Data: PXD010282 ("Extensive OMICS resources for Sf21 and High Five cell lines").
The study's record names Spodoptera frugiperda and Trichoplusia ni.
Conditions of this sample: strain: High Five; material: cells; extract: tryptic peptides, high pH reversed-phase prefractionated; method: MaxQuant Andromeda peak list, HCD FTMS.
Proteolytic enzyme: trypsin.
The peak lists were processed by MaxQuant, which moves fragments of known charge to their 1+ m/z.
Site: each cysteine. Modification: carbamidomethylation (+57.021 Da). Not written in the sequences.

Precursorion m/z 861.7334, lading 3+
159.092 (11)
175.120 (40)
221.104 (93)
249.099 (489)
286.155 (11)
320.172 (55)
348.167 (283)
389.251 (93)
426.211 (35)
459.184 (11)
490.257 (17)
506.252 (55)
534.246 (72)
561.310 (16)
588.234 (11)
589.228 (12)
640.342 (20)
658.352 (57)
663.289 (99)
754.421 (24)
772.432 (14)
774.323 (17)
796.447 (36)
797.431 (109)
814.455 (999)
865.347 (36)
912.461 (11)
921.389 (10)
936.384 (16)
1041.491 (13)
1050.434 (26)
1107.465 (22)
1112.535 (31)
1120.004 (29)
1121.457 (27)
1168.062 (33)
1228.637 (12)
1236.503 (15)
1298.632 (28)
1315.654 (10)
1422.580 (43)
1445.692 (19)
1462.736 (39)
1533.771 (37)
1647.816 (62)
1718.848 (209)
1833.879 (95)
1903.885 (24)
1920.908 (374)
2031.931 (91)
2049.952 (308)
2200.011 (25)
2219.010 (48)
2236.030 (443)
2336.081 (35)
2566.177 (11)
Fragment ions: y1 +R at 175.120, y3 +TL at 389.251, y7 at 814.455, y11 at 1228.637, y12 +S at 1315.654, y13 +F at 1462.736, y14 +A at 1533.771, y15 +N at 1647.816, y16 +A at 1718.848, y17 +D at 1833.879, y18 +S at 1920.908, y19 +E at 2049.952, y20 +W at 2236.030, y21 2+ +V at 1168.062, b2 +[Gln->pyro-Glu]-QH at 249.099, b3 +V at 348.167, b4 +W at 534.246, b5 +E at 663.289, b7 +SD at 865.347, b8 +A at 936.384, b9 +N at 1050.434, b10 +A at 1121.457, y7-H2O at 796.447, y7-NH3 at 797.431, y8-NH3 at 912.461, y9-NH3 at 1041.491, y10-NH3 at 1112.535, y12-NH3 at 1298.632, y13-NH3 at 1445.692, y18-NH3 at 1903.885, y19-H2O at 2031.931, y20-NH3 at 2219.010, a2 at 221.104, a3 at 320.172, a4 at 506.252, internal-VW at 286.155, internal-DPRG at 426.211, internal-PRGDTL at 640.342, immonium W at 159.092
Assignment: [Gln->pyro-Glu]-QHVWESDANAFSVAEDPRGDTLR (confidence 0.99)
Mods: cyclisation to pyroglutamate on the N-terminus
Molecular formula: C111H163N33O39
Mass error: -0.1 ppm
Bond coverage: 14 of 22
Protein match: Endoplasmin (LOC113506484, A0A7E5WWA9)
Precursor neutral mass: 2582.178 Da
Order not shown by the fragments: Q1-H2, V13-D16, P17-D20, T21-L22